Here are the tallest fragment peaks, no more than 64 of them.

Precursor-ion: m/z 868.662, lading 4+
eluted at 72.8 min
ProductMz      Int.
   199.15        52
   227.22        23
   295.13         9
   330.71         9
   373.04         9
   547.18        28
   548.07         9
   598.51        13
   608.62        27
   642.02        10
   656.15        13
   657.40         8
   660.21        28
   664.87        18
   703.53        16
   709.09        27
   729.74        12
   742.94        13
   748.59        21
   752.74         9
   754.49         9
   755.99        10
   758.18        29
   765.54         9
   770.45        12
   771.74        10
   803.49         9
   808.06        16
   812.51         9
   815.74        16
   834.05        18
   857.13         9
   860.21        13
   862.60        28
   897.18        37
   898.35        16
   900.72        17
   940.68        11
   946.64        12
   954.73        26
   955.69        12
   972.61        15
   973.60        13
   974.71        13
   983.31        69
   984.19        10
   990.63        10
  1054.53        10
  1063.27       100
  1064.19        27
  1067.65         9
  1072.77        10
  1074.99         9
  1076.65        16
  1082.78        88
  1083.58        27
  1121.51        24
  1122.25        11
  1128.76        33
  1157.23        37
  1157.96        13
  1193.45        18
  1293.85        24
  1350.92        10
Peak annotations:
664.87 → y11(2+)
758.18 → y13(2+) +SV
897.18 → y15(2+) +YD
954.73 → y16(2+) +D
983.31 → y17(2+) +G
1063.27 → y18(2+) +C(cam)
1128.76 → y19(2+) +M
1157.23 → y20(2+) +G
834.05 → y22(3+) +DA
1293.85 → y23(2+) +S
900.72 → y24(3+) +L
1082.78 → y30(3+)
227.22 → b2 +IL
1072.77 → b21(2+)
199.15 → a2
Rank 1: ILPGGTAYLSDAGMC(cam)GDYDSVLGMQKDEPVRR
Confidence: high
Mods: carbamidomethylation on C15
Molecular formula: C147H235N41O50S3
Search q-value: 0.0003
Order not shown by the fragments: P3-Y8, D11-A12, Y18-D19, S20-V21, L22-R32

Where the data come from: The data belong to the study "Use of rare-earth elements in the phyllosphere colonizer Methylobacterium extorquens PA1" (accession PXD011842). Species of origin: Methylorubrum extorquens PA1. Recorded for this sample: strain: PA1; material: bacterial cells. The protease here was trypsin. Acquired on Orbitrap Fusion with HCD. Fragment masses are of low resolution, good to about 0.5 m/z.